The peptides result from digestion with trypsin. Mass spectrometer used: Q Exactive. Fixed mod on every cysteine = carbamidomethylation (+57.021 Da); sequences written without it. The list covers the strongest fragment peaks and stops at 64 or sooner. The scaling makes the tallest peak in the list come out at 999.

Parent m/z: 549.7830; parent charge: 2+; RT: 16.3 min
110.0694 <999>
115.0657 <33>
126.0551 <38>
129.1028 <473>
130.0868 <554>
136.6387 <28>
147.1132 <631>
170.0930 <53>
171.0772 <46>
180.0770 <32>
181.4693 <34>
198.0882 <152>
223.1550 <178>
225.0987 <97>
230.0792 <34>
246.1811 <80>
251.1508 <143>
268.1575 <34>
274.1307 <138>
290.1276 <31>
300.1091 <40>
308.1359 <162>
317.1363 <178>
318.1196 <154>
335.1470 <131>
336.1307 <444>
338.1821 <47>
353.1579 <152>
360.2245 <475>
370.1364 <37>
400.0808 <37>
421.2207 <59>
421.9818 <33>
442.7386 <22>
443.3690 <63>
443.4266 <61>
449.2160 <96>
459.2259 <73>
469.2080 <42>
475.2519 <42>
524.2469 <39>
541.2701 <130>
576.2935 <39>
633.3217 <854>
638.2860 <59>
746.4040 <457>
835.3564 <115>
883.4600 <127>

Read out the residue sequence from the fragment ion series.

Converting the precursor at m/z 549.7830 (2+) to neutral mass gives 1097.551 Da.

y series, read from the C-terminus, beginning at water plus a proton (19.018):
y1 147.1132: +128.0954 = K
y2 246.1811: +99.0679 = V
y(n) 360.2245: +114.0434 = perhaps N, or G + G
y(n) 475.2519: +115.0274 = D
y(n) 576.2935: +101.0416 = T
y(n) 633.3217: +57.0282 = G
y(n) 746.4040: +113.0823 = L/I
y(n) 883.4600: +137.0560 = H
Interval from the last y ion to the full peptide (MH+): 215.10 = a gap, perhaps N + T, or Q + S

The steps fix [215.10]HLGTD[114.0434]VK, where a mass stands for residues that they leave open. I and L are not distinguished.

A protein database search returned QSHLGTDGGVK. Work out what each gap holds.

QS weighs 215.091, for the gap of 215.10.
GG weighs 114.043, for the gap of 114.0434.
Total: 1097.547 Da calculated, 1097.551 Da from the precursor.

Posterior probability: 0.99
What each peak is: 110.0694: Imm-H, 129.1028: y1-H2O, 130.0868: y1-NH3, 147.1132: y1, 198.0882: b2-H2O, 223.1550: int. HL-CO, 225.0987: int. SH, 230.0792: int. DGG, 246.1811: y2, 251.1508: int. HL, 335.1470: b3-H2O, 336.1307: b3-NH3, 338.1821: int. SHL, 353.1579: b3, 360.2245: y4, 449.2160: b4-NH3, 475.2519: y5, 541.2701: p-NH3 2+, 576.2935: y6, 633.3217: y7, 746.4040: y8, 883.4600: y9